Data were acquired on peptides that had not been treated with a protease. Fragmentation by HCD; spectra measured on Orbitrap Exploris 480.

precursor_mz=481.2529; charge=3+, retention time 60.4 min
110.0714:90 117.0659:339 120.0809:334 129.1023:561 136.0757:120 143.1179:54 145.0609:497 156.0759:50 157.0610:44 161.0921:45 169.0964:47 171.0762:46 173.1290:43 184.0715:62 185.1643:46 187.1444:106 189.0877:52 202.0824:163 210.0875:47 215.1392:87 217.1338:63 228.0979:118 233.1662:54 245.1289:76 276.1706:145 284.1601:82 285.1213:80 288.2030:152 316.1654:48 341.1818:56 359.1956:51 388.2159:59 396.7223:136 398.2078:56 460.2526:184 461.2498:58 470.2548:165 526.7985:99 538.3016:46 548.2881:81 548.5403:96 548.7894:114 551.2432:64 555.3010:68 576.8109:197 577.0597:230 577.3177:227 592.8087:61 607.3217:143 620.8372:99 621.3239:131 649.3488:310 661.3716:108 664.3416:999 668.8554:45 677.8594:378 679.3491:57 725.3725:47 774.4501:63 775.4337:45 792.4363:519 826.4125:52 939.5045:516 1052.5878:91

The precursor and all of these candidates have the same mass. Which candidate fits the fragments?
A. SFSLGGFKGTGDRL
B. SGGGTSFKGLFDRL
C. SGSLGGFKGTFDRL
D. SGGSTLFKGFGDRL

Best fit: D
For the b and y ions, the match counts are 3 for A, 6 for B, 4 for C and 16 for D.

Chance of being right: 0.99
Peak labels: 117.0659 is a2, 120.0809 is Imm-F, 145.0609 is b2, 161.0921 is internal ST-CO, 171.0762 is internal ST-H2O, 184.0715 is b3-H2O, 187.1444 is internal TL-CO, 189.0877 is internal ST, 202.0824 is b3, 215.1392 is internal TL, 276.1706 is internal FK, 288.2030 is y2, 359.1956 is internal GSTL, 396.7223 is y7^2+, 460.2526 is y4, 461.2498 is y8-H2O^2+, 470.2548 is y8^2+, 526.7985 is y9^2+, 577.3177 is y10^2+, 607.3217 is y5, 620.8372 is y11^2+, 649.3488 is y12^2+, 664.3416 is y6, 668.8554 is y13-H2O^2+, 677.8594 is y13^2+, 792.4363 is y7, 939.5045 is y8, 1052.5878 is y9